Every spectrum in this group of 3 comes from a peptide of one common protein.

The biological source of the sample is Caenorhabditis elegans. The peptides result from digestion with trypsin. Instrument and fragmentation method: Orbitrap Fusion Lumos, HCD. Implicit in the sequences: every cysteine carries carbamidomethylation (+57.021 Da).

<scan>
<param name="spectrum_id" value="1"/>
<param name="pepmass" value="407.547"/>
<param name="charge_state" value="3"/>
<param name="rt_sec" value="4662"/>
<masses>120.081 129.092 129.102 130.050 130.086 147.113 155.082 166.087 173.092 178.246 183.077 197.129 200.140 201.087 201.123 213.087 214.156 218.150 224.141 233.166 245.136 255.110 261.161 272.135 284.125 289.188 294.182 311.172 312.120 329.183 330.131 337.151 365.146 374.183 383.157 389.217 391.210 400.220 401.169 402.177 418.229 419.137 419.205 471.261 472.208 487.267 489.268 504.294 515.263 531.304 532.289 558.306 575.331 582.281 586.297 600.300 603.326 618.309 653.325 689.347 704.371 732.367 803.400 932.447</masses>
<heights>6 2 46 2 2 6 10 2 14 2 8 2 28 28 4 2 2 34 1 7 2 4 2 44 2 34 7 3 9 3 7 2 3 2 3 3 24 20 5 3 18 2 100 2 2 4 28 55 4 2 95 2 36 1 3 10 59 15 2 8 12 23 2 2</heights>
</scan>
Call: RDFLAEAEAKA
Posterior probability: 0.99
Assignments:
120.081 → immonium F
173.092 → int AE-CO
183.077 → int AE-H2O
200.140 → y2-H2O
201.087 → int AE
201.123 → y2-NH3
218.150 → y2
233.166 → int FL-CO
245.136 → y5(2+)
255.110 → b2-NH3
261.161 → int FL
272.135 → b2
289.188 → y3
311.172 → int EAK-H2O
312.120 → int EAE-H2O
329.183 → int EAK
330.131 → int EAE
391.210 → a3
400.220 → y4-H2O
401.169 → int AEAE
402.177 → b3-NH3
418.229 → y4
419.205 → b3
471.261 → y5-H2O
489.268 → y5
504.294 → a4
515.263 → b4-NH3
532.289 → b4
575.331 → a5
586.297 → b5-NH3
600.300 → y6-H2O
603.326 → b5
618.309 → y6
689.347 → y7
704.371 → a6
732.367 → b6
803.400 → b7
932.447 → b8

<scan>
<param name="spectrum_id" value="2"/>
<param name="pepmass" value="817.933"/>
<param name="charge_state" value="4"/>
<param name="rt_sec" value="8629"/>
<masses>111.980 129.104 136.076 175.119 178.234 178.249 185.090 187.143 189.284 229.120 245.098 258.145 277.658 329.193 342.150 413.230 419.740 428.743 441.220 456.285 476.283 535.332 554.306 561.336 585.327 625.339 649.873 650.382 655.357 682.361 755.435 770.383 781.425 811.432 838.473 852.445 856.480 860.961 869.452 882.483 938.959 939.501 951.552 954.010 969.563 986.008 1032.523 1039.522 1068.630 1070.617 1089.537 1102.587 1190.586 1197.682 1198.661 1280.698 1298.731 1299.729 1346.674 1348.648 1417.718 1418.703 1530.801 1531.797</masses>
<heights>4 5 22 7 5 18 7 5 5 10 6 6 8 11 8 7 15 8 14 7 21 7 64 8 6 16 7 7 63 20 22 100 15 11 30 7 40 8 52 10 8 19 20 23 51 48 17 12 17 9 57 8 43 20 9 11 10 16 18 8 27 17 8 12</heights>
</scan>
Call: KEVVEAVTIVETPPM(+15.99)VIAGVTGYVDTPQGPR
Posterior probability: 0.99
Assignments:
136.076 → immonium Y
175.119 → y1
229.120 → int EV
245.098 → int PM(+15.99)
258.145 → b2
277.658 → y5(2+)
329.193 → y3
342.150 → int PPM(+15.99)
419.740 → b8-H2O(2+)
428.743 → b8(2+)
441.220 → int PPM(+15.99)V
456.285 → b4
476.283 → b9-H2O(2+)
554.306 → y5
585.327 → b5
625.339 → int PPM(+15.99)VIA
649.873 → b12(2+)
655.357 → y6
755.435 → b7
770.383 → y7
811.432 → b15-H2O(2+)
838.473 → b8-H2O
856.480 → b8
860.961 → b16-H2O(2+)
869.452 → y8
951.552 → b9-H2O
954.010 → y19-CH4SO(2+)
969.563 → b9
986.008 → y19(2+)
1032.523 → y9
1068.630 → b10
1089.537 → y10
1190.586 → y11
1197.682 → b11
1280.698 → b12-H2O
1298.731 → b12
1299.729 → b12 iso1
1346.674 → y13
1417.718 → y14
1530.801 → y15
1531.797 → y15 iso1

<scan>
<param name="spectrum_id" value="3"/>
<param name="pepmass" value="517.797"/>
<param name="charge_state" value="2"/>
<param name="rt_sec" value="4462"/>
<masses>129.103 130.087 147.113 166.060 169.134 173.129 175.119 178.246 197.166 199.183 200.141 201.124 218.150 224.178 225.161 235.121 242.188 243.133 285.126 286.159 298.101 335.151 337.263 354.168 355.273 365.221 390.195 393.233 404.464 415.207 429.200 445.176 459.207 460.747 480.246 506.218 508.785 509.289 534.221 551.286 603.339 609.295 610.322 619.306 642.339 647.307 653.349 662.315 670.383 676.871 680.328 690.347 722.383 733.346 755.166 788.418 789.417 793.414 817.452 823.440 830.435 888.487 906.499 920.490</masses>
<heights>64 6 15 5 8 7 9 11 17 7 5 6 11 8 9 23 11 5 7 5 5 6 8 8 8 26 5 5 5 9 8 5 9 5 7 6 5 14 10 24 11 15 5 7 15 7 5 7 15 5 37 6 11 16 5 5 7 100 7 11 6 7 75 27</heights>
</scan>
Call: KLIEADFAK
Posterior probability: 0.99
Assignments:
129.103 → y1-H2O
130.087 → y1-NH3
147.113 → y1
200.141 → y2-H2O
201.124 → y2-NH3
218.150 → y2
224.178 → b2-H2O
225.161 → b2-NH3
242.188 → b2
337.263 → b3-H2O
355.273 → b3
365.221 → y3
429.200 → int IEAD
480.246 → y4
509.289 → parent-NH3(2+)
551.286 → y5
653.349 → b6-NH3
662.315 → y6-H2O
670.383 → b6
680.328 → y6
793.414 → y7
817.452 → b7
888.487 → b8
906.499 → y8

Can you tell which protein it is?
Large ribosomal subunit protein uL3 (rpl-3, P50880).

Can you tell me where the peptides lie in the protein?
KEVVEAVTIVETPPMVIAGVTGYVDTPQGPR (70-100), KLIEADFAK (144-152), RDFLAEAEAKA (391-401).

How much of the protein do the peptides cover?
Residues covered: 51; residues in the protein: 401; coverage: 13%.